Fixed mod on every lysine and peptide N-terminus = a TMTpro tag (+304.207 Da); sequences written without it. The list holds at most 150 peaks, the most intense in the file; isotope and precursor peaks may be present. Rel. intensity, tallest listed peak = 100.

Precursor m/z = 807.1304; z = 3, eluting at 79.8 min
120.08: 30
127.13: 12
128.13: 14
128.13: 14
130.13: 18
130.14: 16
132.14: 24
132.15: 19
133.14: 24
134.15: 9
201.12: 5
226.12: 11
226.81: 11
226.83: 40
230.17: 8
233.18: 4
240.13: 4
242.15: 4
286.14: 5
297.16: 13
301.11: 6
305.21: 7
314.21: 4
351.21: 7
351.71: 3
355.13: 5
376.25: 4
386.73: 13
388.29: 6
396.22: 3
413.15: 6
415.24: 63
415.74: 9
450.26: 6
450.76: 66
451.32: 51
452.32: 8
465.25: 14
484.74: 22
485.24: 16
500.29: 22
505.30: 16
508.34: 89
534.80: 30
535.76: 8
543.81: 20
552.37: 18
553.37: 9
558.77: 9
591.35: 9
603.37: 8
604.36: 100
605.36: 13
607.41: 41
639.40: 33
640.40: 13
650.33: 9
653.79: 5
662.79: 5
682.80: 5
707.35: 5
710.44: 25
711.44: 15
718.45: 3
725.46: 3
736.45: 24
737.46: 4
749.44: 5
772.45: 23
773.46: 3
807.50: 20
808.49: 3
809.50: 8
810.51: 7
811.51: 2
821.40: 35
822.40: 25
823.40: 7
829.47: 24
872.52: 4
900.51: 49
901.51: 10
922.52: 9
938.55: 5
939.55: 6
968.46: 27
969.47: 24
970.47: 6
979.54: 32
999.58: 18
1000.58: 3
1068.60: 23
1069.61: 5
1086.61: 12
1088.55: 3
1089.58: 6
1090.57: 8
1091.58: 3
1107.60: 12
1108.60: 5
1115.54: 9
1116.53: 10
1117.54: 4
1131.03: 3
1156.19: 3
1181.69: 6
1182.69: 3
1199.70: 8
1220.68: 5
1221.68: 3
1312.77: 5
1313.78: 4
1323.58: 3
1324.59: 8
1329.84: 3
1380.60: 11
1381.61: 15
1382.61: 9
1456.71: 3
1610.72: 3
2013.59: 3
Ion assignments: 451.32 is y(1); 508.34 is y(2); 607.41 is y(3); 736.45 is y(4); 922.52 is y(6); 979.54 is y(7); 1107.60 is y(8); 1220.68 is y(9); 376.25 is b(1); 505.30 is b(2); 604.36 is b(3); 772.45 is b(5); 829.47 is b(6); 900.51 is b(7); 999.58 is b(8); 1086.61 is b(9); 1199.70 is b(10); 1312.77 is b(11); 1089.58 is y(8)-H2O; 1090.57 is y(8)-NH3; 1068.60 is b(9)-H2O; 1181.69 is b(10)-H2O; 872.52 is a(7); 201.12 is int(SL); 226.12 is int(PAG); 242.15 is int(LQ); 286.14 is int(EVG); 297.16 is int(PAGA); 301.11 is int(QGD); 314.21 is int(SLL); 396.22 is int(PAGAV); 305.21 is cleaved tag; 127.13 is reporter ion; 128.13 is reporter ion; 128.13 is reporter ion; 130.13 is reporter ion; 130.14 is reporter ion; 132.14 is reporter ion; 132.15 is reporter ion; 133.14 is reporter ion; 134.15 is reporter ion; 452.32 is y(1) iso1; 605.36 is b(3) iso1; 737.46 is y(4) iso1; 901.51 is b(7) iso1; 1000.58 is b(8) iso1; 1069.61 is b(9)-H2O iso1; 1091.58 is y(8)-NH3 iso1; 1108.60 is y(8) iso1; 1182.69 is b(10)-H2O iso1; 1221.68 is y(9) iso1; 1313.78 is b(11) iso1
Leading candidate: AEVPAGAVSLLQGDAEVGK
Certainty: 0.99
Modified residues: only the fixed ones | Mass error: +3.2 ppm | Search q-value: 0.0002 | Protein match: 2-hydroxymuconic semialdehyde dehydrogenase (Bd0581, Q6MQ98) | Protein positions: 181-199 | Protein's organism: Bdellovibrio bacteriovorus

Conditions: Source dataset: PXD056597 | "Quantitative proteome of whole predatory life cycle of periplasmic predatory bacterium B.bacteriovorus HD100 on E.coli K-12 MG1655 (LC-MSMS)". Sample from Bdellovibrio bacteriovorus HD100. Recorded for this sample: strain: HD100 and K-12 MG1655; material: cell pellet; genotype: wild type; medium: Ca/HEPES buffer. Enzymatic digestion was performed using trypsin. Instrument for these spectra: Orbitrap Fusion Lumos.